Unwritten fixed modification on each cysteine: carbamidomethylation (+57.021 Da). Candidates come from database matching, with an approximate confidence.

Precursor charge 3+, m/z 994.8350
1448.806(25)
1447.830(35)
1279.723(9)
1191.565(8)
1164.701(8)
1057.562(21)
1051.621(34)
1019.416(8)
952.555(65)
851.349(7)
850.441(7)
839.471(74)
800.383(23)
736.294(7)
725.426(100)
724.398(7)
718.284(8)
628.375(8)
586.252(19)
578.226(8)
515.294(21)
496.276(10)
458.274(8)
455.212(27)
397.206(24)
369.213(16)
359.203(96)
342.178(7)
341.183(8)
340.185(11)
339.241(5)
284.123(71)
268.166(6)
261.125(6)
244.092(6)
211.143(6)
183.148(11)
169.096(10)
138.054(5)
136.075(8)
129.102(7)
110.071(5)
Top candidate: ITPIEDMPYMADGTPADIVLNPLGVPSR
Probability correct: 90%
Alternative assignments: none in contention
Modifications: none; Formula: C132H212N32O42S2; Calculated mass: 2981.4878 Da; Explained intensity: 84%; Bonds covered: 12 of 27; Observed mass: 2981.483 Da; Order not fixed by the main ion series: I1-M7, P8-T14, P15-A16, P26-R28
Peak identities: y7 725.426, y3 359.203, y8 839.471, PAD internal 284.123, y9 952.555, y14 1447.830, y10 1051.621, PIED internal 455.212, PADI internal 397.206, b7 800.383, y5 515.294, PIEDM internal 586.252, PIE internal 340.185, PI-CO internal 183.148, PA internal 169.096, PADIV internal 496.276, y12 1279.723, PYMAD internal 578.226, imm. Y 136.075, y11 1164.701, GVPS internal 341.183, y6 628.375, y4 458.274, y3-NH3 342.178, PI internal 211.143, ADG internal 244.092, PLG internal 268.166, PY internal 261.125

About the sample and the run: Proteins were digested with trypsin. Fragment spectra were generated by HCD and measured on Q Exactive HF.